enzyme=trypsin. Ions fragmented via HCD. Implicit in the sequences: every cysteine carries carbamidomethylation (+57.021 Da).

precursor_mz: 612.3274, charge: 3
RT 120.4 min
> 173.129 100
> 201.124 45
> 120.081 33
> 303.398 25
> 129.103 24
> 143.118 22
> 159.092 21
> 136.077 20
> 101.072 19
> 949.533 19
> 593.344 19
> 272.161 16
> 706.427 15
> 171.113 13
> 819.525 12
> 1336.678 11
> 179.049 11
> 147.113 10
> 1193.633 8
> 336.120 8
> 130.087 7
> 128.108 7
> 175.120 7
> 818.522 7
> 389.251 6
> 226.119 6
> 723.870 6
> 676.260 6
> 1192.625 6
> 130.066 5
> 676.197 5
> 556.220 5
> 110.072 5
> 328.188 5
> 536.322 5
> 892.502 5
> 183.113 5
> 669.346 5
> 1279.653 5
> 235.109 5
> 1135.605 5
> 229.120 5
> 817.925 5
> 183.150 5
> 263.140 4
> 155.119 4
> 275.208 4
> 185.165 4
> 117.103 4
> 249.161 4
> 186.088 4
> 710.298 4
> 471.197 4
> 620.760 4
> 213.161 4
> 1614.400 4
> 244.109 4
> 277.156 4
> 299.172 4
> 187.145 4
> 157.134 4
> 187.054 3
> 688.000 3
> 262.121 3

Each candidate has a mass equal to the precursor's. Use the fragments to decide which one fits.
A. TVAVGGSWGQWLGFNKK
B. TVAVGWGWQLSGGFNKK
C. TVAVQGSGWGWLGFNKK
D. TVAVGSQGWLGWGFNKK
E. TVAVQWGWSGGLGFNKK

C
The matched b and y ions number 10 for A, 8 for B, 15 for C, 11 for D and 10 for E.

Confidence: confident
Explained peaks:
| m/z | ion |
|---|---|
| 173.13 | a2 |
| 201.12 | b2 |
| 120.08 | imm F |
| 129.10 | y1-H2O |
| 143.12 | VA-CO internal |
| 159.09 | imm W |
| 101.07 | imm Q |
| 949.53 | y8 |
| 593.34 | y5 |
| 272.16 | b3 |
| 706.43 | y6 |
| 171.11 | VA internal |
| 1336.68 | y12 |
| 147.11 | y1 |
| 130.09 | y1-NH3 |
| 389.25 | y3 |
| 723.87 | y13-H2O++ |
| 1192.63 | y10 |
| 536.32 | y4 |
| 892.50 | y7 |
| 183.11 | b2-H2O |
| 1279.65 | y11 |
| 1135.61 | y9 |
| 817.93 | y15++ |
| 275.21 | y2 |
| 186.09 | QG internal |
| 244.11 | GW internal |
| 299.17 | AVQ internal |
| 262.12 | FN internal |